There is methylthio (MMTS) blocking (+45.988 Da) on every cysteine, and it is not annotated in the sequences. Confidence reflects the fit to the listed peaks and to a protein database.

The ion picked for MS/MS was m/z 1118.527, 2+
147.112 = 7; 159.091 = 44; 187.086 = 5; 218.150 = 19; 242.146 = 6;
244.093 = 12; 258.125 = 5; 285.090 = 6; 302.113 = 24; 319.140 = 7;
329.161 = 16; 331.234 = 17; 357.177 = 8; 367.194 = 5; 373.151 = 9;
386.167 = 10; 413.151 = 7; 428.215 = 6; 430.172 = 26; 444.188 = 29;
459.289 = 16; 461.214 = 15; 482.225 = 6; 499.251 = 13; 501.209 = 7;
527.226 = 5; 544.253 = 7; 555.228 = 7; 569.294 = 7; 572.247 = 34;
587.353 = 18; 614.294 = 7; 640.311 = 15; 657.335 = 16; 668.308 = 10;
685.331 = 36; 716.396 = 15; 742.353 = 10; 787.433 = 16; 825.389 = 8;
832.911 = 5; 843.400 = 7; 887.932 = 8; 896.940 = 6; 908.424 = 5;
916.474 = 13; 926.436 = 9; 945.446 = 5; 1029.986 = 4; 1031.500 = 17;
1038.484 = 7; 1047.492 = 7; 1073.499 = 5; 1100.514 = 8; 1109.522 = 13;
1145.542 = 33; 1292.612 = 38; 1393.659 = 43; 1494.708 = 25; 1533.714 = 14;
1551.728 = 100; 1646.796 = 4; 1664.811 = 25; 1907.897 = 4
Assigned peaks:
* 147.112 = y1
* 159.091 = Imm-W
* 218.150 = y2
* 244.093 = int. DQ
* 258.125 = int. AW
* 302.113 = int. WD
* 329.161 = b3
* 331.234 = y3
* 357.177 = int. DQL
* 373.151 = int. AWD
* 386.167 = int. Q[+0.9840]QQ
* 430.172 = int. WDQ
* 444.188 = b4
* 459.289 = y4
* 499.251 = int. Q[+0.9840]QQL
* 501.209 = int. AWDQ
* 544.253 = a5
* 572.247 = b5
* 587.353 = y5
* 657.335 = a6
* 668.308 = b6-NH3
* 685.331 = b6
* 716.396 = y6
* 742.353 = b7
* 787.433 = y7
* 825.389 = b8-H2O
* 832.911 = y15++
* 843.400 = b8
* 887.932 = y16-H2O++
* 896.940 = y16++
* 916.474 = y8
* 926.436 = b9-H2O
* 945.446 = y17-H2O++
* 1031.500 = y9
* 1038.484 = y18-H2O++
* 1047.492 = y18++
* 1073.499 = b10-H2O
* 1109.522 = precursor-H2O++
* 1145.542 = y10
* 1292.612 = y11
* 1393.659 = y12
* 1494.708 = y13
* 1533.714 = y14-H2O
* 1551.728 = y14
* 1646.796 = y15-H2O
* 1664.811 = y15
* 1907.897 = y17
Sequence: AAWDQLGTTFNDEAQ[+0.9840]QQLAK (98%)
Formula: C97H146N26O35
Intensity explained: 87%
Observed mass: 2235.039 Da

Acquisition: The biological material was derived from Heligmosomoides polygyrus bakeri. The sample: material: excretory-secretory products; time: L4 stage (6 days post infection). Proteins were subjected to digestion with trypsin. Measured on LTQ Orbitrap Elite.